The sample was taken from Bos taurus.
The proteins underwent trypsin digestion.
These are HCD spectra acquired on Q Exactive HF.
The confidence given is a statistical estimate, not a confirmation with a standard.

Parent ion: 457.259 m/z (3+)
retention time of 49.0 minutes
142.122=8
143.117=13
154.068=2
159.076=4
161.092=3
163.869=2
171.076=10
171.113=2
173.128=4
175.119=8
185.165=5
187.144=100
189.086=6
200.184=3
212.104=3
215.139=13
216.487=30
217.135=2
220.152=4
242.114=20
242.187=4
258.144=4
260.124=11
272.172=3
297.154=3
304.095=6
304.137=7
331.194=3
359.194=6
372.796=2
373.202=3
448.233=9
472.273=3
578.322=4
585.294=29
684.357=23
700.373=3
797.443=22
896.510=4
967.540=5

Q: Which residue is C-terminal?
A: R, arginine.

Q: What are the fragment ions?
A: 175.12 = y1 +R | 448.23 = y3 +C[Carbamidomethyl]L | 585.29 = y4 +H | 684.36 = y5 +V | 797.44 = y6 +L | 896.51 = y7 +V | 967.54 = y8 +A | 578.32 = y10++ +TS | 215.14 = b2 +TI | 187.14 = a2 | 143.12 = internal AV-CO | 159.08 = internal SA | 161.09 = internal TS-CO | 171.08 = internal TS-H2O | 171.11 = internal AV | 189.09 = internal TS | 242.11 = internal TSA-H2O | 258.14 = internal SAV | 260.12 = internal TSA | 359.19 = internal TSAV

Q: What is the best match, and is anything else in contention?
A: TITSAVLVHC[Carbamidomethyl]LR 99%

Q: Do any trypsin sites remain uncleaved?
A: No site was missed.

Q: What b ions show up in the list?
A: b2.